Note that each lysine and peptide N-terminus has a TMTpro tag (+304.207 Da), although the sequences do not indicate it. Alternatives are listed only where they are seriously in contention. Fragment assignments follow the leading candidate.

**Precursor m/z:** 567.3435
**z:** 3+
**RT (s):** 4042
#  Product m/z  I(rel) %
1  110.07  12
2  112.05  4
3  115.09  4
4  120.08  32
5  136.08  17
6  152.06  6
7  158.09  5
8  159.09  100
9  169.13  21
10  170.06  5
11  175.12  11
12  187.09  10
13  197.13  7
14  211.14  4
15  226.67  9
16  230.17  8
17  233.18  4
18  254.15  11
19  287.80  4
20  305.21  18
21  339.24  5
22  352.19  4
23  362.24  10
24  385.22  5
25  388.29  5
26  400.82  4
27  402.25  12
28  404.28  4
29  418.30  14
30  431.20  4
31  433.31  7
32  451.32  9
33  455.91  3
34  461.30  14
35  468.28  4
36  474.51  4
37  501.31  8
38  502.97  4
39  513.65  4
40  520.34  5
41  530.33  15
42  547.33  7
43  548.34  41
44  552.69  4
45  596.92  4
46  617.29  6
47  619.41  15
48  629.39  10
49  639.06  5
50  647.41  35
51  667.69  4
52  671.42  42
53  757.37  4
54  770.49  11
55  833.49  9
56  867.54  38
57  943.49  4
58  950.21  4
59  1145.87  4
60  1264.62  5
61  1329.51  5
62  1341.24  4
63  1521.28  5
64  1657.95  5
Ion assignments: 175.12 -> y1, 402.25 -> y4, 501.31 -> y5, 671.42 -> y7, 770.49 -> y8, 867.54 -> y9, 362.24 -> b1, 461.30 -> b2, 548.34 -> b3, 647.41 -> b4, 833.49 -> b5, 158.09 -> y1-NH3, 385.22 -> y4-NH3, 530.33 -> b3-H2O, 629.39 -> b4-H2O, 433.31 -> a2, 520.34 -> a3, 619.41 -> a4, 169.13 -> PV-CO internal, 197.13 -> PV internal, 254.15 -> PVG internal, 159.09 -> imm. W, 305.21 -> tag ion
Peptide: GVSVWPVGLVGGLR (high)
Modified residues: only the fixed ones | Chemical formula: C73[13C]7H131N19[15N]2O19 | Theoretical neutral mass: 1699.0106 Da | Bond coverage: 10 of 13 | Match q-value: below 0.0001 | Source protein: Galactosylgalactosylxylosylprotein 3-beta-glucuronosyltransferase 3 (B3GAT3, O94766) | Protein positions: 212-225 | Species: Homo sapiens | Observed mass: 1699.009 Da | Stretches of unproven order: G8-L9, G11-L13

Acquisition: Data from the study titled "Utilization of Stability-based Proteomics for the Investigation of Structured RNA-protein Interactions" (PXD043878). Source organism: Homo sapiens. Experimental condition: strain: LNCaP; material: nuclear lysate. The peptides come from proteins digested with trypsin. The mass spectrometer used was Orbitrap Exploris 480, with HCD as the fragmentation method.